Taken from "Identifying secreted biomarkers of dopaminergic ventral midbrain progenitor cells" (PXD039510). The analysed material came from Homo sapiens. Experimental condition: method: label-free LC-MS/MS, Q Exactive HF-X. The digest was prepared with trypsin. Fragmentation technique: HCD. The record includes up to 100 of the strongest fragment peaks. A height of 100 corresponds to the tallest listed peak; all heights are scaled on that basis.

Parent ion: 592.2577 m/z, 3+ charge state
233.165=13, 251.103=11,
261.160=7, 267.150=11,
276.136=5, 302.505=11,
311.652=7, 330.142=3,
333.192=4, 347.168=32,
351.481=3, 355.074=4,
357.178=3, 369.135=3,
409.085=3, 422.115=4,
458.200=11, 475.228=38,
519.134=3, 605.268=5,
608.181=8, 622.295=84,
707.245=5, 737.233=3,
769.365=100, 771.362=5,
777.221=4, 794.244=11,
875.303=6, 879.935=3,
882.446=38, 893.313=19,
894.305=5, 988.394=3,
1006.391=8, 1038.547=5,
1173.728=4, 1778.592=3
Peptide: GEC[Cysteinyl]QAEGVLFFQGDR
Match confidence: 85%
Lower-ranked matches: anything else (15%)
Mods: cysteinylation on C3 | Molecular formula: C74H111N21O26S2 | Precursor error: +3.5 ppm | Bond coverage: 9 of 14 | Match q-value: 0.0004 | Protein: Hemopexin (HPX, P02790) | Residues whose order the peaks leave open: G1-C3, Q4-A5, G13-R15
Marked peaks:
233.17  LF-CO internal
261.16  LF internal
276.14  FQ internal
311.65  y5++
330.14  y3-NH3
347.17  y3
357.18  AEGV internal
409.09  b3
422.12  C[Cysteinyl]QA internal
458.20  y4-NH3
475.23  y4
519.13  b4-H2O
605.27  y5-NH3
608.18  b5
622.30  y5
769.37  y6
777.22  b7-NH3
794.24  b7
875.30  b8-H2O
882.45  y7
893.31  b8
988.39  b9-H2O
1006.39  b9
1038.55  y9